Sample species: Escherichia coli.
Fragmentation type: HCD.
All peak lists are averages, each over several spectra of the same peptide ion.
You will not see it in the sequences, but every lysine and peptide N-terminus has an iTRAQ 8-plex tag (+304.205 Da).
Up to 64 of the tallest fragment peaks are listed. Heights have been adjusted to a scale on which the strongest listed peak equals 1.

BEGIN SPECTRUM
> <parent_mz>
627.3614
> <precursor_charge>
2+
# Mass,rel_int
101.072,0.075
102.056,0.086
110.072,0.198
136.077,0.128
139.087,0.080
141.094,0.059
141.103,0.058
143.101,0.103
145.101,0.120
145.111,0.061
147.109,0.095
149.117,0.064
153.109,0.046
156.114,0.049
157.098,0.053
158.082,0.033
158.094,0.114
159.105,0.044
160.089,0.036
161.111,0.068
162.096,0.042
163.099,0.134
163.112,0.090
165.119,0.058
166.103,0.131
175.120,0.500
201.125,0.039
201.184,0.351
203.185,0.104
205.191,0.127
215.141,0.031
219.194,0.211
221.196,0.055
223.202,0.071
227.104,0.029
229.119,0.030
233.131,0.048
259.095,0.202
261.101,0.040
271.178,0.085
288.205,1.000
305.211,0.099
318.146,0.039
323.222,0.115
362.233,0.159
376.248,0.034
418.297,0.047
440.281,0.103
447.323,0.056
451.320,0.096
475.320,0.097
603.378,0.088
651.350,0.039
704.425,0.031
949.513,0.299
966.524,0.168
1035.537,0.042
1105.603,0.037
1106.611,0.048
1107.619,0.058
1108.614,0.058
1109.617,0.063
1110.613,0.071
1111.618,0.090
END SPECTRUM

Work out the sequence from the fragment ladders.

The precursor ion (m/z 627.3614, charge 2+) has a neutral mass of 1252.708 Da.

y series read C-terminus first; origin at water plus a proton (19.018):
y1 175.120: +156.102 = R
y2 288.205: +113.085 = L/I
y ion 651.350: +363.145 = a gap, left open
Intact peptide (MH+) less the final y ion: 602.37 = a gap, left open

b series | from N-terminus | start H+ (1.007):
b1 362.233: +361.226 = G with the terminal +304.21
b2 475.320: +113.087 = L/I
b3 603.378: +128.058 = Q
b4 704.425: +101.047 = T
b6 966.524: +262.099 = a gap that could be D + F, or M + M
Between the last b ion and the whole peptide (MH+ - H2O): 269.18 = a gap that could be L/I + R

Combined: GLQT[262.099 Da]LR. These steps give only the mass of each gap. L = Leu or Ile.

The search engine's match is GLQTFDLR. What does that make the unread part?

- FD: calculated 262.095, observed 262.099
Peptide mass: 1252.708 Da (calculated).

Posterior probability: 0.99
Annotated peaks:
mz,ion
175.12,y1
288.21,y2
651.35,y5
362.23,b1
475.32,b2
603.38,b3
704.43,b4
966.52,b6
158.09,y1-NH3
271.18,y2-NH3
447.32,a2
101.07,immonium Q
305.21,intact tag